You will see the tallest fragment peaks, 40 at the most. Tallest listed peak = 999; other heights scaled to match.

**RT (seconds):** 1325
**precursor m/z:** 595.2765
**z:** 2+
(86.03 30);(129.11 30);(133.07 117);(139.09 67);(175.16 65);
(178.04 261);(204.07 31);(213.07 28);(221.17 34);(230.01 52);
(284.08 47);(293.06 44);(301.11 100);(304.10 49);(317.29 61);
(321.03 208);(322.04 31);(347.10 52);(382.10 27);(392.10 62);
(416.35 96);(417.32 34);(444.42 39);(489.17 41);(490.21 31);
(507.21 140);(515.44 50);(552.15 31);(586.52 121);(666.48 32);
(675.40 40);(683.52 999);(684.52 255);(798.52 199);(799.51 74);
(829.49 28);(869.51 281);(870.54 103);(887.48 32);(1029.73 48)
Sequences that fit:
- C[Carbamidomethyl]C[Carbamidomethyl]ADPAVVAAR 0.99
Modified residues: carbamidomethylation on C1 and carbamidomethylation on C2 | Monoisotopic mass: 1188.5380 Da | Mass error: +0.4 ppm | Explained intensity: 74% | Bond coverage: 8 of 10 | Source protein: Uncharacterized protein (TGME49_220370, S8F8Q9) | Species: Toxoplasma gondii
Peak annotations:
175.16 y1 +R
317.29 y3 +AA
416.35 y4 +V
515.44 y5 +V
683.52 y7 +PA
798.52 y8 +D
869.51 y9 +A
1029.73 y10 +C[Carbamidomethyl]
321.03 b2 +C[Carbamidomethyl]C[Carbamidomethyl]
392.10 b3 +A
507.21 b4 +D
675.40 b6 +PA
666.48 y7-NH3
304.10 b2-NH3
489.17 b4-H2O
133.07 a1
293.06 a2
417.32 y4+i
684.52 y7+i
799.51 y8+i
870.54 y9+i

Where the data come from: Species of origin: Toxoplasma gondii. Cryo-EM structures of the Toxoplasma gondii conoid complexes were determined and conoid proteins identified. Proteomics of isolated conoid preparations (gel-separated, pooled sections) supported protein identification; a single run is deposited. Proteins were proteolysed with trypsin. Mass spectrometer: Orbitrap Eclipse. The fragment scans are low resolution (about ±0.5 m/z).